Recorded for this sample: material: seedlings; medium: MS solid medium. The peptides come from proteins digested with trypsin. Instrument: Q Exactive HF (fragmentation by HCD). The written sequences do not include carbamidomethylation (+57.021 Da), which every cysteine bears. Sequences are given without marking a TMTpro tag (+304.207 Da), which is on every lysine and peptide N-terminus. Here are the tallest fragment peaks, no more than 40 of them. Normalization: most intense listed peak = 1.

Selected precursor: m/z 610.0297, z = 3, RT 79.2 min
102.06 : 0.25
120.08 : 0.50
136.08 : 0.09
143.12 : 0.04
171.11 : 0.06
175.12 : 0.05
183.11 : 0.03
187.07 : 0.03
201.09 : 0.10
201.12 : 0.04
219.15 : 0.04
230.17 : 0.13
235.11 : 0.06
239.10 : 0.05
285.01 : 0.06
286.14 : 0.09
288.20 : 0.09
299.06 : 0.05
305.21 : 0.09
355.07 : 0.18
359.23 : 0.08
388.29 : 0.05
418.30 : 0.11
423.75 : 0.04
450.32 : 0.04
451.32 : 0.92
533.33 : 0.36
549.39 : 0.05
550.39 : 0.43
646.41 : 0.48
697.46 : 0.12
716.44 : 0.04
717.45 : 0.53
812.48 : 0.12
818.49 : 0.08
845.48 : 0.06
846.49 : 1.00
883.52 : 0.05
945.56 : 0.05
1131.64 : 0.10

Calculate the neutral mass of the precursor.
The neutral mass is 1827.067 Da, from (m/z − 1.00728) × 3.

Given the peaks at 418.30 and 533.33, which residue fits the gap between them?
gap=115.03; residue=aspartate (D); residue mass=115.03

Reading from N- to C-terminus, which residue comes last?
K = lysine.

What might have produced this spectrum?
LDLAEVADFVK
Match confidence: 99%

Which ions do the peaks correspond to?
102.06 = immonium E; 120.08 = immonium F; 143.12 = int VA-CO; 171.11 = int VA; 187.07 = int AD; 201.09 = int AE; 286.14 = int VAD; 305.21 = intact tag; 418.30 = b1; 451.32 = y1; 533.33 = b2; 550.39 = y2; 646.41 = b3; 697.46 = y3; 717.45 = b4; 812.48 = y4; 818.49 = a5; 846.49 = b5; 883.52 = y5; 945.56 = b6

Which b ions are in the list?
b1, b2, b3, b4, b5 and b6.

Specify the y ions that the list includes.
y1, y2, y3, y4 and y5.

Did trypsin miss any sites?
There are none.

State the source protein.
ATP-citrate synthase alpha chain protein 3 (ACLA-3, O80526), residues 76 to 86 (not unique: other genes encoding it, 3).